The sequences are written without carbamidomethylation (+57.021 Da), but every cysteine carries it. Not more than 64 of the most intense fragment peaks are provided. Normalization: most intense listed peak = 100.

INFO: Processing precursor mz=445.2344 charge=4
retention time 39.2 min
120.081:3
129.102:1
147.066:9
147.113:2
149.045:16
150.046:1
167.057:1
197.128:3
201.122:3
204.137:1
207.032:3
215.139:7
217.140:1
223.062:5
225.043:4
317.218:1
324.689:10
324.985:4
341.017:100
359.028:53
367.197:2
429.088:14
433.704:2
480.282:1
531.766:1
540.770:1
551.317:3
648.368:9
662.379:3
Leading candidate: DDSSKPVHLTAFLGYK, 0.90
Mods: none
Calculated mass: 1776.9046 Da
Matched intensity: 5%
Backbone bonds with an ion: 5 of 15
Source protein: Large ribosomal subunit protein uL3 (RPL3, P39872)
Organism: Bos taurus
Matched peaks:
m/z 147.113: y1
m/z 367.197: y3
m/z 480.282: y4
m/z 433.704: b8++
m/z 540.770: b10++
m/z 129.102: y1-H2O
m/z 531.766: b10-H2O++
m/z 120.081: imm F

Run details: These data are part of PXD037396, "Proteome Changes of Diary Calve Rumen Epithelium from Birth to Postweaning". In terms of species, the sample is from Bos taurus. Recorded for this sample: strain: Holstein; material: rumen epithelium. Proteins were proteolysed with trypsin. MS instrument: Q Exactive HF | fragmentation: HCD.